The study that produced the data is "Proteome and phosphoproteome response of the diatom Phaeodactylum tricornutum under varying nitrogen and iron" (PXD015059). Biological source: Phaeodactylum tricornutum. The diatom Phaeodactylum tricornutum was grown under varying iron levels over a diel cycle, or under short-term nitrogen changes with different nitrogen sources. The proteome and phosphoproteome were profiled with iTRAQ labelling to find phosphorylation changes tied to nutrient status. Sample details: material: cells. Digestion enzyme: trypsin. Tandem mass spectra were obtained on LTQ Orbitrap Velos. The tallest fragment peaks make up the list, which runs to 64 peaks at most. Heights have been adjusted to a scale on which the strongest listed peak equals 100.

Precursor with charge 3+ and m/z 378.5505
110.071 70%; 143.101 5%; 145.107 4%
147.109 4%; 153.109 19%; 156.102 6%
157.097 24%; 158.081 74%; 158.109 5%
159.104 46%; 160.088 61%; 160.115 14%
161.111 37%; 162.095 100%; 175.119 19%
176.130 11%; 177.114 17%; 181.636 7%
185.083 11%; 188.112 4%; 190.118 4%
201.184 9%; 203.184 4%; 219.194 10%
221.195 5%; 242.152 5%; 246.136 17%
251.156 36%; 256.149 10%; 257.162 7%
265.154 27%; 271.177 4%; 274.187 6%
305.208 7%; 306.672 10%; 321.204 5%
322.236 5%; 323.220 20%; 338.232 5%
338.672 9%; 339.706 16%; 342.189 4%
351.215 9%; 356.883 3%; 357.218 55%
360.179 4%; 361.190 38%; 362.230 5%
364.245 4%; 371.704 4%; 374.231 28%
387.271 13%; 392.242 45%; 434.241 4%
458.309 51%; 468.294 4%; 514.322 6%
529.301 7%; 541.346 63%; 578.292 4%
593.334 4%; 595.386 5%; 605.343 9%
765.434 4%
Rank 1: (itraq8)-SHM(ox)ALVR
Certainty: firm, 99%
Molecular formula: C41[13C]7H84N15[15N]O13S; Error: -2.9 ppm; Intensity explained: 37%; Bond coverage: 6 of 6; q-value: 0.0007; Organism: Phaeodactylum tricornutum; Measured neutral mass: 1132.630 Da; Order taken from the database: none
Interpreted peaks: 175.119 y1+; 274.187 y2+; 387.271 y3+; 458.309 y4+; 605.343 y5+; 371.704 y6++; 392.242 b1+; 529.301 b2+; 265.154 b2++; 338.672 b3++; 257.162 y2-NH3+; 541.346 y5-CH4SO+; 339.706 y6-CH4SO++; 256.149 b2-H2O++; 364.245 a1+; 357.218 p-CH4SO+++; 110.071 H immonium